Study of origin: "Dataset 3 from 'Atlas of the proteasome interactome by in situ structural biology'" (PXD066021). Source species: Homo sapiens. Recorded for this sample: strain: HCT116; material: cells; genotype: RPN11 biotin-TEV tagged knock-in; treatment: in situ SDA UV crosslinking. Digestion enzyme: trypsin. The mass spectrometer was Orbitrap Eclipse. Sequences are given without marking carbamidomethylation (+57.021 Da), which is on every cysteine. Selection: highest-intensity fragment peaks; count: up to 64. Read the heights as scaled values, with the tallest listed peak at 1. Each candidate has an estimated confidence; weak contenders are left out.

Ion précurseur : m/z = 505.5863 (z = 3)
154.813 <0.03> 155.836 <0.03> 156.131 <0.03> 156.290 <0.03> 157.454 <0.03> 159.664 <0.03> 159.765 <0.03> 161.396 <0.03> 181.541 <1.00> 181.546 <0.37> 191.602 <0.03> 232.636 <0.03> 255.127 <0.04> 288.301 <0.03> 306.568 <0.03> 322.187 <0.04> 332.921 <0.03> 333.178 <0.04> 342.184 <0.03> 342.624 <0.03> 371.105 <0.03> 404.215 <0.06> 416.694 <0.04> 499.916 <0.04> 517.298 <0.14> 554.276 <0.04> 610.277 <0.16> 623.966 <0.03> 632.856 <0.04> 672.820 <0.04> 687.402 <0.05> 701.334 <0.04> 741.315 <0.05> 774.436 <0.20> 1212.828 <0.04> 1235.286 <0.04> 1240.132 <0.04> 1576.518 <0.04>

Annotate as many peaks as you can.
333.178 -> y3 +DAK | 404.215 -> y4 +A | 517.298 -> y5 +I | 687.402 -> y7 +GL | 774.436 -> y8 +S | 322.187 -> b3 +AHI | 610.277 -> b6 +GCA | 741.315 -> b7 +M | 499.916 -> parent-17(3+)

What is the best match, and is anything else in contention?
1) AHIGCAMSGLIADAK: 99%